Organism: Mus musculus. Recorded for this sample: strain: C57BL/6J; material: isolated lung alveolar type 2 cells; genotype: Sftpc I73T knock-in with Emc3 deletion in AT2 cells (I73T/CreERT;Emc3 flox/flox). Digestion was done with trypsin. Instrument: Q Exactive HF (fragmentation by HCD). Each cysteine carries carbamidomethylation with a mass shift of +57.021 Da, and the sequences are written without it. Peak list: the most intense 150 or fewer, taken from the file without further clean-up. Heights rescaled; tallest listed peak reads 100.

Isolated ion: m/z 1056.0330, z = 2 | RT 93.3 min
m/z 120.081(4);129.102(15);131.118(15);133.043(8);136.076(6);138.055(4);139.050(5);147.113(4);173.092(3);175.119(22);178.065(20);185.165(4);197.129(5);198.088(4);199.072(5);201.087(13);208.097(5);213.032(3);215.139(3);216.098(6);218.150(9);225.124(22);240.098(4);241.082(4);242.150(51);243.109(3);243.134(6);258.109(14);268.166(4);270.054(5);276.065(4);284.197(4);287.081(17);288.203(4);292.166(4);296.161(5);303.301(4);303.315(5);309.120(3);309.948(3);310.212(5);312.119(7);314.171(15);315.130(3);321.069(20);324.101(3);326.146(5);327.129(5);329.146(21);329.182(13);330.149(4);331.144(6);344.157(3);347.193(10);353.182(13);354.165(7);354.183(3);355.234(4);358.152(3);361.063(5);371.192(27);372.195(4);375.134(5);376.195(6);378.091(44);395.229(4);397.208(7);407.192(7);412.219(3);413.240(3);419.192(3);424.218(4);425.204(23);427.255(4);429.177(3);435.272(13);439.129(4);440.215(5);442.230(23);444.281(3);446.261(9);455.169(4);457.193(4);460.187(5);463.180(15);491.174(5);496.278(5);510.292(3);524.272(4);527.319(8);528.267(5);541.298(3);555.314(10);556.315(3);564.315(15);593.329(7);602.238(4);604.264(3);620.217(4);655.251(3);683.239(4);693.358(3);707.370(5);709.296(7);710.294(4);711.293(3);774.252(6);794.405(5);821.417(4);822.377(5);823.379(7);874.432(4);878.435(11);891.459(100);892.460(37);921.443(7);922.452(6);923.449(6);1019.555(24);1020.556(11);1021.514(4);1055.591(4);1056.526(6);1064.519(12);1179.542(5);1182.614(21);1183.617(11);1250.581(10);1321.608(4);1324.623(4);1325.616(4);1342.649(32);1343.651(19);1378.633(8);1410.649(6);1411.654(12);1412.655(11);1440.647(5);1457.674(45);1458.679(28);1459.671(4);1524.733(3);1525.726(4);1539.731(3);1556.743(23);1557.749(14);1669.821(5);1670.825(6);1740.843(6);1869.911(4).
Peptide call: LQEALVDCYKPTEEFIR
Estimated probability: 0.99
Molecular formula: C94H147N23O30S
Theoretical neutral mass: 2110.0405 Da
Mass error: +5.2 ppm
Explained intensity: 57%
Backbone bonds with an ion: 15 of 16
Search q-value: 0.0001
From protein: Protein phosphatase 1 regulatory subunit 14C (Ppp1r14c, Q8R4S0)
Protein positions: 128-144
Ion assignments:
* 120.08 = imm(F)
* 133.04 = imm(C(cam))
* 136.08 = imm(Y)
* 173.09 = int EA-28
* 175.12 = y1
* 201.09 = int EA
* 225.12 = b2-17
* 240.10 = int QE-18
* 242.15 = b2
* 258.11 = int QE
* 276.07 = int DC
* 284.20 = int ALV
* 288.20 = y2
* 292.17 = int YK
* 296.16 = int EAL-18
* 314.17 = int EAL
* 324.10 = int CY
* 329.15 = int QEA
* 330.15 = int QEA+i
* 353.18 = b3-18
* 354.17 = b3-17
* 354.18 = b3-18+i
* 371.19 = b3
* 372.20 = b3+i
* 375.13 = int VDC
* 413.24 = int EALV
* 424.22 = b4-18
* 425.20 = b4-17
* 435.27 = y3
* 439.13 = int DCY
* 442.23 = b4
* 457.19 = int PTEE
* 527.32 = a5
* 555.31 = b5
* 556.32 = b5+i
* 564.32 = y4
* 604.26 = int PTEEF
* 693.36 = y5
* 794.41 = y6
* 874.43 = y7-17
* 891.46 = y7
* 892.46 = y7+i
* 1019.56 = y8
* 1020.56 = y8+i
* 1182.61 = y9
* 1183.62 = y9+i
* 1325.62 = y10-17
* 1342.65 = y10
* 1343.65 = y10+i
* 1440.65 = y11-17
* 1457.67 = y11
* 1458.68 = y11+i
* 1459.67 = y11+2i
* 1556.74 = y12
* 1557.75 = y12+i
* 1669.82 = y13
* 1670.83 = y13+i
* 1869.91 = y15